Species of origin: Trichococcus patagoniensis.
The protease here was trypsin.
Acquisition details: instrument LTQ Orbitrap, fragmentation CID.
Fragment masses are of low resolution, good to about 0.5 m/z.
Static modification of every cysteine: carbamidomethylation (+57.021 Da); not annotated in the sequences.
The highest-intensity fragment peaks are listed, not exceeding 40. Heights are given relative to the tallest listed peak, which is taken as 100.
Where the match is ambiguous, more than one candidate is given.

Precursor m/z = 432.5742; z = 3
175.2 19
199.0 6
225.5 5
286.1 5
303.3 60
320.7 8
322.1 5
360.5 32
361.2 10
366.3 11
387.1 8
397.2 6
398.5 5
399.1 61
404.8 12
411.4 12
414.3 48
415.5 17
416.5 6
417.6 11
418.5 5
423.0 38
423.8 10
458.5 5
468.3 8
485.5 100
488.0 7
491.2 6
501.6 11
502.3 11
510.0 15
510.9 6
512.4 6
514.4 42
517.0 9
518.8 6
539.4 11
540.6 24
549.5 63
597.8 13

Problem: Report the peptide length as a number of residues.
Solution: It has 11 residues.

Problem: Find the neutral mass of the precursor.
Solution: The m/z less the proton mass (1.00728), all multiplied by 3, is 1294.701 Da.

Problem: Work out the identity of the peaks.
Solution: 175.2: y1, 485.5: y8^2, 549.5: y9^2, 597.8: y10^2, 399.1: y10^3, 199.0: b2, 404.8: b7^2, 540.6: y9-H2O^2

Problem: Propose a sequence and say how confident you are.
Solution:
1) TPQPVREAIER (confidence 99%)